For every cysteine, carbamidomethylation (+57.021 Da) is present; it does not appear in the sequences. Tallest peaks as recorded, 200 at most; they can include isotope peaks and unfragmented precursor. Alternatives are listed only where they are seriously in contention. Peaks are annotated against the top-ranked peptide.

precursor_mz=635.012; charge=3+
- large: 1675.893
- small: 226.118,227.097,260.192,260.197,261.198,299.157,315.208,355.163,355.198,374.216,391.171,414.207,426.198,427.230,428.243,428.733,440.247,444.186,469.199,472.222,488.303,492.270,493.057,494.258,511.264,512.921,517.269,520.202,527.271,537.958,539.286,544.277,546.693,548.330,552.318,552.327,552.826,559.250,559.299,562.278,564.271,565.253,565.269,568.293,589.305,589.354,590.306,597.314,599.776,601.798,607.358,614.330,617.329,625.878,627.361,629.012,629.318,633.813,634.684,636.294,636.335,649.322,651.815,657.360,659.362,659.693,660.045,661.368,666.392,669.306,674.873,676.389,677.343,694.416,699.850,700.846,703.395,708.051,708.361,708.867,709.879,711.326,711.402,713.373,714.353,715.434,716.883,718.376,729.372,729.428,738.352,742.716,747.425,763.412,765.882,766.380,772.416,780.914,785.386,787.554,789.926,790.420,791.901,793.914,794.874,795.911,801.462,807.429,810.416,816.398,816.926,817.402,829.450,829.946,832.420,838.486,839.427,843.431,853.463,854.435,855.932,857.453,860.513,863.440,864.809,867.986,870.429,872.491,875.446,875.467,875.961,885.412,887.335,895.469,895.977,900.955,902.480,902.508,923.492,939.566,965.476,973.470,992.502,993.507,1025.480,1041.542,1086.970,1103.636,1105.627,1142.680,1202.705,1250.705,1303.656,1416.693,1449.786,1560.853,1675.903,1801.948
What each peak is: [(260.197, "y2"), (355.163, "internal PQ(+0.98)Q"), (374.216, "y7^2"), (426.198, "internal PQ(+0.98)QA"), (488.303, "y4"), (552.318, "y10^2"), (559.299, "y15^3"), (564.271, "b5-H2O"), (565.253, "b5-NH3"), (589.354, "y5"), (597.314, "y16^3"), (614.330, "b11^2"), (617.329, "y11-NH3^2"), (629.012, "p-H2O^3"), (649.322, "b12-NH3^2"), (659.362, "y6-NH3"), (661.368, "y12^2"), (676.389, "y6"), (699.850, "b13-NH3^2"), (708.361, "b13^2"), (716.883, "y13-NH3^2"), (729.428, "y7-H2O"), (747.425, "y7"), (780.914, "y14-H2O^2"), (789.926, "y14^2"), (829.450, "y15-H2O^2"), (829.946, "y15-NH3^2"), (860.513, "y8"), (895.469, "y16^2"), (895.977, "y16^2 M+1"), (1103.636, "y10"), (1250.705, "y11"), (1449.786, "y13"), (1560.853, "y14-H2O"), (1675.893, "y15")]
Leading candidate: LNPQ(+0.98)QAFDKLASTIDLK, 60%; else LNPQQ(+0.98)AFDKLASTIDLK, 30%; else LN(+0.98)PQQAFDKLASTIDLK, 10%
Localization is not certain.
Protein's organism: Chryseobacterium nematophagum

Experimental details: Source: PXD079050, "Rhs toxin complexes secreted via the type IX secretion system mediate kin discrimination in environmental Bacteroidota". In terms of species, the sample is from Chryseobacterium nematophagum. Recorded for this sample: material: culture supernatant (secreted proteins); genotype: wild type; time: overnight culture; extract: TCA precipitation. enzyme=trypsin. Acquisition instrument: timsTOF HT.